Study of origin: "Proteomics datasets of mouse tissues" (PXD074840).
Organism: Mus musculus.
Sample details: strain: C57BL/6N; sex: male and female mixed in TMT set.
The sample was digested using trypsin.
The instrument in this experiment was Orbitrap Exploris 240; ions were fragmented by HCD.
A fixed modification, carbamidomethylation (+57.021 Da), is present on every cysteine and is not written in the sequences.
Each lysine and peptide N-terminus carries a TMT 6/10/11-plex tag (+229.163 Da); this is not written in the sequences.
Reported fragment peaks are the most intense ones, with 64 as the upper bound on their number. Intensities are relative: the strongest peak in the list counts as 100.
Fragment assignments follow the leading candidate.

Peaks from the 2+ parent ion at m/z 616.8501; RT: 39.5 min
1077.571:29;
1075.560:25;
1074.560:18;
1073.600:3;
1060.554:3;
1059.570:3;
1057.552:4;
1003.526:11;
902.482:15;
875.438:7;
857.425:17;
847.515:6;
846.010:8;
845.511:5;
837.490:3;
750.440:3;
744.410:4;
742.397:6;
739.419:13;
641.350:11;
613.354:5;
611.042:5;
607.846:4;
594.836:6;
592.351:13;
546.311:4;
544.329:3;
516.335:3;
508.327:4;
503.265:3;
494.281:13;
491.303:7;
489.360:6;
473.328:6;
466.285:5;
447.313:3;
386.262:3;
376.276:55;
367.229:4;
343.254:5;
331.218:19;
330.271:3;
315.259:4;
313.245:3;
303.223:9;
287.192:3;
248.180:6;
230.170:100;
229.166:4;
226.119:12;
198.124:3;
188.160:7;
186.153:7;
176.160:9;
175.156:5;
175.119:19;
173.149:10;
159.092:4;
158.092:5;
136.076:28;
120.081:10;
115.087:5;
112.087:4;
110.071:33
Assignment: none found
Precursor neutral mass: 1231.686 Da